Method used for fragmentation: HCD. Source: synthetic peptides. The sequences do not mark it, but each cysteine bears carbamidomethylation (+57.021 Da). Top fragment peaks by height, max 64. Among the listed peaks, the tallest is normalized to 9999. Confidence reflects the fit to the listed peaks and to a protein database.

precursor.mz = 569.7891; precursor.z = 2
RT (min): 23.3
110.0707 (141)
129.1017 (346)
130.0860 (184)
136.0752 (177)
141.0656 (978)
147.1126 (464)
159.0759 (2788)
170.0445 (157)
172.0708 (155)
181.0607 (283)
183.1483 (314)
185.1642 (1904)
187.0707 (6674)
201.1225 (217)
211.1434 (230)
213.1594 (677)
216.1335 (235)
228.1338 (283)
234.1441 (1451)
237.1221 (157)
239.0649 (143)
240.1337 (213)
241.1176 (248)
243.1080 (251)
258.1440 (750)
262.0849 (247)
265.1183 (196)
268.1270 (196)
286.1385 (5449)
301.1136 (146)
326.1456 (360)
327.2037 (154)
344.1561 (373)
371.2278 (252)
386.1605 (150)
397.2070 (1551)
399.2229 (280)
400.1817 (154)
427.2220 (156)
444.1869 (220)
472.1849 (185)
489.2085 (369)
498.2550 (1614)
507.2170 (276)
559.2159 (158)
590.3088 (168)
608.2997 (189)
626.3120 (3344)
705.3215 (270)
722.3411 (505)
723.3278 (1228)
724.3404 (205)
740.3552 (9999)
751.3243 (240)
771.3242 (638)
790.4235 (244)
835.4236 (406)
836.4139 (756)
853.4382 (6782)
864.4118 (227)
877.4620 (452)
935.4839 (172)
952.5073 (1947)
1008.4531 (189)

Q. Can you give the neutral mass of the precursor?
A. Applying (m/z − 1.00728) × 2 yields 1137.564 Da.

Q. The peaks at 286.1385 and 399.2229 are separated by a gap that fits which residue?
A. The spacing of 113.0844 matches leucine or isoleucine (L/I), whose residue mass is 113.0841.

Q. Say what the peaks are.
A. y7 (740.36), y8 (853.44), b2 (187.07), b3 (286.14), y6 (626.31), a2 (159.08), y9 (952.51), internal VI-CO (185.16), y4 (498.26), y3 (397.21), y2 (234.14), y7-NH3 (723.33), y8-NH3 (836.41), a3 (258.14), internal VI (213.16), y7-H2O (722.34), y1 (147.11), y8-H2O (835.42), internal NGAT (344.16), y1-H2O (129.10), internal IN (228.13), b4 (399.22), a4 (371.23), internal NGA (243.11), y2-H2O (216.13), b3-H2O (268.13), internal TY (265.12), y6-H2O (608.30), y1-NH3 (130.09), imm Y (136.08), y9-NH3 (935.48), internal TY-CO (237.12), y8++ (427.22), internal NG (172.07), internal VIN (327.20)

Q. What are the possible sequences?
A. GEVINGATYSK
Match confidence: very high

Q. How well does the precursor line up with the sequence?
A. That is an error of -2.6 ppm, since the calculated m/z is 569.7906.

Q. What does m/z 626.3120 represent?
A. The peak at m/z 626.3120 belongs to y6, i.e. the last 6 residues (GATYSK), charge 1+.

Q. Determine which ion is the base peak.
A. The identity of the m/z 740.3552 peak is y7: the last 7 residues (NGATYSK), charge 1+.

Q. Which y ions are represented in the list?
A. y1, y2, y3, y4, y6, y7, y8 and y9.